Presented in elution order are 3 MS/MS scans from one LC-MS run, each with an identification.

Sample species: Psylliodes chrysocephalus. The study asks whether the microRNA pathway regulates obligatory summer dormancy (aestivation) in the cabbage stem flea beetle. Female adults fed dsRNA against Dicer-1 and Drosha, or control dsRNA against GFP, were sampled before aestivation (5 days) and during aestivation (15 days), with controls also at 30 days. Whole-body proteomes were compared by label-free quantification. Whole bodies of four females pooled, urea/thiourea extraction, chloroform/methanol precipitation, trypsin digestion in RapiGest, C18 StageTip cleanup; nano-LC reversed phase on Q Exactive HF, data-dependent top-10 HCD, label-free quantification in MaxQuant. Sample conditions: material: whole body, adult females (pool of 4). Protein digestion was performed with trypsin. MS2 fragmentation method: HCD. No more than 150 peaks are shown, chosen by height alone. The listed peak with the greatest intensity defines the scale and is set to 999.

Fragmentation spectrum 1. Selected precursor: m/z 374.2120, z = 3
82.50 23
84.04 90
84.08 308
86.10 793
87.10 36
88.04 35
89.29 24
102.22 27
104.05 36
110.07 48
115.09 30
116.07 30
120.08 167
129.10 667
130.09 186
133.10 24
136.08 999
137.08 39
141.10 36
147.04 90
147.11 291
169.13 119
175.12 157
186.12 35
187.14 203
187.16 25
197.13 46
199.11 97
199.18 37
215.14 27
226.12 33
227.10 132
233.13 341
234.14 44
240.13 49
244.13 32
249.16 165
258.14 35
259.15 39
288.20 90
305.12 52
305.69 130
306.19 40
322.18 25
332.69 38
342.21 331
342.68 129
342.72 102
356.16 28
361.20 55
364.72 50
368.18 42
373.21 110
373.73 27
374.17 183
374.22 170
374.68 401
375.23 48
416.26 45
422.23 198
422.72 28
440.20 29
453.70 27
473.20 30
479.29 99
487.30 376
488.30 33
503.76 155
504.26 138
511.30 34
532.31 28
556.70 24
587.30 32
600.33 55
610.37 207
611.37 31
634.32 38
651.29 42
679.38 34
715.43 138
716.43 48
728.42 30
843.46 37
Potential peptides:
1. LYDKINPEK as its M+1 isotope: 0.90
Molecular formula: C51H82N12O16
Intensity explained: 46%
Order not fixed by the main ion series: N6-E8
What each peak is:
136.08 immonium Y
86.10 immonium L/I
129.10 y1-18
84.08 immonium K-17
147.11 y1
422.23 y7^2
130.09 y1-17
249.16 a2
503.76 y8^2
504.26 y8^2 M+1
84.04 immonium E-18
600.33 y5
364.72 y6^2
259.15 b2-18
137.08 immonium Y M+1
843.46 y7
87.10 immonium L/I M+1
88.04 immonium D
258.14 y2-18
244.13 y4^2
728.42 y6

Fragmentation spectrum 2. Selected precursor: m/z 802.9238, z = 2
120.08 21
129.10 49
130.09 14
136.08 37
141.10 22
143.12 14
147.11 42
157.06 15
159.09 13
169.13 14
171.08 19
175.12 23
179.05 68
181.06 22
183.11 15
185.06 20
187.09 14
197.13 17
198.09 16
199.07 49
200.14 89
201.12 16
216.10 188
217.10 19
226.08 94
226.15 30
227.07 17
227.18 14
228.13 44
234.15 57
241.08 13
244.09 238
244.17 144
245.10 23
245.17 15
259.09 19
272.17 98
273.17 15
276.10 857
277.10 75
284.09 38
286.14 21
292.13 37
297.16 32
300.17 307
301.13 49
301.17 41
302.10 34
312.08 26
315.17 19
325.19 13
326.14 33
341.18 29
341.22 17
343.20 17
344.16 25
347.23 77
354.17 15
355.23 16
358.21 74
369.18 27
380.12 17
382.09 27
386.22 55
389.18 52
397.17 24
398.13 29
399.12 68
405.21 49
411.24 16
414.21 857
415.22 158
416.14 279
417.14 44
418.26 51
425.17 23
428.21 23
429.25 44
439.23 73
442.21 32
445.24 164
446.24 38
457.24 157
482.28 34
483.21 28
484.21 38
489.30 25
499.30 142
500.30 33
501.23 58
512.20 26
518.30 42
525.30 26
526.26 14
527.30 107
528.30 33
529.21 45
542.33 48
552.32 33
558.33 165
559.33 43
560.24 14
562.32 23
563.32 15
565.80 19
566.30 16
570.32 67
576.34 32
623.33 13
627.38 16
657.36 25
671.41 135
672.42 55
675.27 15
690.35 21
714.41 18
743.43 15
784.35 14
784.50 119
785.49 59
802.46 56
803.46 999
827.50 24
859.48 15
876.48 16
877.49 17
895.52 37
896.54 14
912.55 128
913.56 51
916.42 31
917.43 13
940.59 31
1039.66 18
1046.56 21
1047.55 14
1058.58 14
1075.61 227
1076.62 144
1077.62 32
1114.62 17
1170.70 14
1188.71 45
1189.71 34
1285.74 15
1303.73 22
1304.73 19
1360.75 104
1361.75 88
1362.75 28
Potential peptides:
1. NEGDIYQLIISNPK as its M+1 isotope: 0.99
Molecular formula: C71H114N18O24
Intensity explained: 36%
Order not fixed by the main ion series: N1-E2
What each peak is:
416.14 b4
244.09 b2
1075.61 y9
216.10 a2
558.33 y5
445.24 y4
244.17 y2
1076.62 y9 M+1
671.41 y6
912.55 y8
784.50 y7
1360.75 y12
226.08 b2-18
1361.75 y12 M+1
358.21 y3
399.12 b4-17
785.49 y7 M+1
672.42 y6 M+1
913.56 y8 M+1
129.10 y1-18
405.21 internal-IYQ
1188.71 y10
417.14 b4 M+1
559.33 y5 M+1
147.11 y1
518.30 internal-IYQL
446.24 y4 M+1
284.09 b3-17
895.52 y8-17
136.08 immonium Y
1189.71 y10 M+1
302.10 internal-EGD
297.16 internal-ISN-18
1077.62 y9 M+2
226.15 y2-18
398.13 b4-18
341.18 y3-17
1362.75 y12 M+2
512.20 b5-17
245.10 b2 M+1
1303.73 y11
286.14 internal-GDI
217.10 a2 M+1
315.17 internal-ISN
1304.73 y11 M+1
227.07 b2-17
355.23 internal-QLI
675.27 b6-17
245.17 y2 M+1
130.09 y1-17

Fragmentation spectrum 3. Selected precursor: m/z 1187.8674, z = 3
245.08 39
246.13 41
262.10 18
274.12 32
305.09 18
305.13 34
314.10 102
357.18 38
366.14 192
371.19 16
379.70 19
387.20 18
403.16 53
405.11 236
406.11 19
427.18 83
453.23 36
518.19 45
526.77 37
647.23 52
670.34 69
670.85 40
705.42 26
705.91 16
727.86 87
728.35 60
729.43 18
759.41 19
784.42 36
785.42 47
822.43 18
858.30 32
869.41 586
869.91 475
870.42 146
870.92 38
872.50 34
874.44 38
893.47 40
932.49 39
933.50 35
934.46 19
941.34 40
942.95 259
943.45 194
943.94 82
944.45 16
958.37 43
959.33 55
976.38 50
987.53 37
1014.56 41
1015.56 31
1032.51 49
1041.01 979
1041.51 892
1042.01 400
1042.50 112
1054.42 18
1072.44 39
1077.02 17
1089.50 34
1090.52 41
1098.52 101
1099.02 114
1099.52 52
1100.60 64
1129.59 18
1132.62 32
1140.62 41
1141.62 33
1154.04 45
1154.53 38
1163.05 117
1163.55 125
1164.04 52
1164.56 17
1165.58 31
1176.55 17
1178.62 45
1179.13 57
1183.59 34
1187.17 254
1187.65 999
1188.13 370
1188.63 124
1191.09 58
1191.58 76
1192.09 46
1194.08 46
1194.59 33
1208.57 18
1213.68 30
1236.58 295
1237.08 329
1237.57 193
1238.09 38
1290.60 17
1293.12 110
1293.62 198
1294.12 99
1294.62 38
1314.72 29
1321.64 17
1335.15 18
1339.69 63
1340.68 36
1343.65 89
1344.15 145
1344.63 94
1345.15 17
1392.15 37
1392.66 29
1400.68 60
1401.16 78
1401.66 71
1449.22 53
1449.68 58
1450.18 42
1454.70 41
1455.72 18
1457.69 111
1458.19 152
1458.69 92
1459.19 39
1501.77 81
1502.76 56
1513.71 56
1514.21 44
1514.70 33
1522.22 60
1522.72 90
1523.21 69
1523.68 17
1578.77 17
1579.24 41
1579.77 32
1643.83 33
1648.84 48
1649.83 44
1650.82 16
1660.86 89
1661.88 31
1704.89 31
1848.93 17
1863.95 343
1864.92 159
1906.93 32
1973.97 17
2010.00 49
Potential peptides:
1. DEC[Carbamidomethyl]LENNTLFEDPVFPADDSSLFFSQRPDR as its M+1 isotope: 0.99
Molecular formula: C155H226N40O55S
Intensity explained: 60%
Order not fixed by the main ion series: D1-E2, P13-V14, P16-D18, S20-L22, S25-R27, P28-R30
What each peak is:
1041.01 y18^2
1041.51 y18^2 M+1
869.41 y15^2
869.91 y15^2 M+1
1042.01 y18^2 M+2
1237.08 y21^2 M+1
1236.58 y21^2
942.95 y16^2
405.11 b3
1293.62 y22^2 M+1
943.45 y16^2 M+1
1237.57 y21^2 M+2
1458.19 y25^2 M+1
870.42 y15^2 M+2
1344.15 y23^2 M+1
1163.05 y20^2
1099.02 y19^2 M+1
1042.50 y18^2 M+3
1457.69 y25^2
1293.12 y22^2
1098.52 y19^2
1294.12 y22^2 M+2
1458.69 y25^2 M+2
1522.72 y26^2 M+1
1343.65 y23^2
727.86 y12^2
943.94 y16^2 M+2
1523.21 y26^2 M+2
670.34 y11^2
1339.69 y11
1400.68 y24^2
1522.22 y26^2
1513.71 y26-17^2
959.33 b8-17
403.16 internal-EC[Carbamidomethyl]L
1099.52 y19^2 M+2
647.23 b5
976.38 b8
1032.51 y18-17^2
1154.04 y20-18^2
518.19 b4
1514.21 y26-17^2 M+1
958.37 b8-18
1454.70 y12
246.13 internal-C[Carbamidomethyl]L-28
670.85 y11^2 M+1
245.08 b2
1459.19 y25^2 M+3
1072.44 b9-17
870.92 y15^2 M+3
357.18 internal-LEN
1294.62 y22^2 M+3
526.77 y8^2
1392.15 y24-17^2
453.23 y7^2
1514.70 y26-17^2 M+2
274.12 internal-C[Carbamidomethyl]L
858.30 b7-17
1392.66 y24-17^2 M+1
379.70 y6^2
406.11 b3 M+1
387.20 y3
1335.15 y23-17^2
1578.77 y27^2
371.19 y6-17^2